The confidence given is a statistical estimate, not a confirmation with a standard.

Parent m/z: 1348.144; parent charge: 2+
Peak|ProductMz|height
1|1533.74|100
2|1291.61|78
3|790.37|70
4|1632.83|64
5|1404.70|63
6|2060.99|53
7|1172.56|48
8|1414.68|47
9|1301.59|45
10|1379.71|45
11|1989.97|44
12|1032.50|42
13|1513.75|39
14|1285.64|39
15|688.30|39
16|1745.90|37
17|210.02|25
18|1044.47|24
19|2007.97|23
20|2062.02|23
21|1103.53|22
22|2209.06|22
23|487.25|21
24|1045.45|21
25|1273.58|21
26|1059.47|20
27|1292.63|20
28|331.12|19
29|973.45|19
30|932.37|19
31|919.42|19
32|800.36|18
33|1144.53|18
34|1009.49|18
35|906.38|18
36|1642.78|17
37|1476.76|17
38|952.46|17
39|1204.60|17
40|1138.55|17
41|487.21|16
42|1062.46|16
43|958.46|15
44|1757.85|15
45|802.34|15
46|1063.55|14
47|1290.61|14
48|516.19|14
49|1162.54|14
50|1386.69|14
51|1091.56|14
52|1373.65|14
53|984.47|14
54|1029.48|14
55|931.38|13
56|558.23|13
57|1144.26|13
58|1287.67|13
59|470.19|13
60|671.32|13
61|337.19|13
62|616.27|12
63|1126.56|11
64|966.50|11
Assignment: GVDNTFADELVELSTALEHQEYIT with an M+1 precursor
Confidence: highly likely, 90%
Share of listed intensity explained: 54%; Cleavages seen: 13 of 23; Protein: Complement component 1 Q subcomponent-binding protein, mitochondrial (C1QBP, Q07021); Protein's organism: Homo sapiens; Measured neutral mass: 2694.273 Da (M+1 peak)
Assigned peaks: 331.12 int(DNT); 470.19 b5-NH3; 487.21 b5; 616.27 b6-H2O; 688.30 b7-NH3; 790.37 y6; 802.34 b8-H2O; 919.42 y7; 931.38 b9-H2O; 932.37 b9-NH3; 1032.50 y8; 1044.47 b10-H2O; 1045.45 b10-NH3; 1062.46 b10; 1103.53 y9; 1144.53 b11-NH3; 1204.60 y10; 1273.58 b12-NH3; 1290.61 b12; 1291.61 y11; 1386.69 y12-H2O; 1404.70 y12; 1533.74 y13; 1632.83 y14; 1745.90 y15; 1757.85 b17-H2O; 1989.97 y17; 2060.99 y18

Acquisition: Species: Homo sapiens. Conditions of this sample: material: lung tissue; clinical group: lung adenocarcinoma tumor; method: nanoLC-MS/MS, Q Exactive Plus, data-dependent, label-free. Spectra were acquired by HCD fragmentation.